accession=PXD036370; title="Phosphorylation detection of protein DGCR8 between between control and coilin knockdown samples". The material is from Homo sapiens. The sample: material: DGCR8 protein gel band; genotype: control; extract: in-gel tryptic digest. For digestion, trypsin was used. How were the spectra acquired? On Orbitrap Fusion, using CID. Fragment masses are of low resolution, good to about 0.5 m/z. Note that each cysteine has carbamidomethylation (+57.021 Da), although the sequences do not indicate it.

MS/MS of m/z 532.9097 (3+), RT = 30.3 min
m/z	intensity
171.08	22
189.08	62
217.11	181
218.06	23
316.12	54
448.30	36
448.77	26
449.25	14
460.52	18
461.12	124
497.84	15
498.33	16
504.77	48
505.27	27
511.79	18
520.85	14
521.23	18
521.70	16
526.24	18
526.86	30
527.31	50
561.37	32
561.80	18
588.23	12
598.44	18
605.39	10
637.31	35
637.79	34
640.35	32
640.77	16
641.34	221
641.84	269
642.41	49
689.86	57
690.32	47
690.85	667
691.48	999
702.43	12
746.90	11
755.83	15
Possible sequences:
1. SEVCILHEYM[Dioxidation]QR, 0.85
Modified residues: dioxidation on M10 | Formula: C66H105N19O23S2 | Calculated mass: 1595.7072 Da | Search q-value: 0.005 | From protein: Microprocessor complex subunit DGCR8 (DGCR8, Q8WYQ5) | Location: 511-522 | Taxon: Homo sapiens | Neutral mass: 1595.707 Da | Order taken from the database: S1-E2, C4-I5, L6-R12
Ions assigned:
690.85: y10^2
641.34: y9^2
217.11: b2
461.12: y10^3
189.08: a2
316.12: b3
504.77: y7^2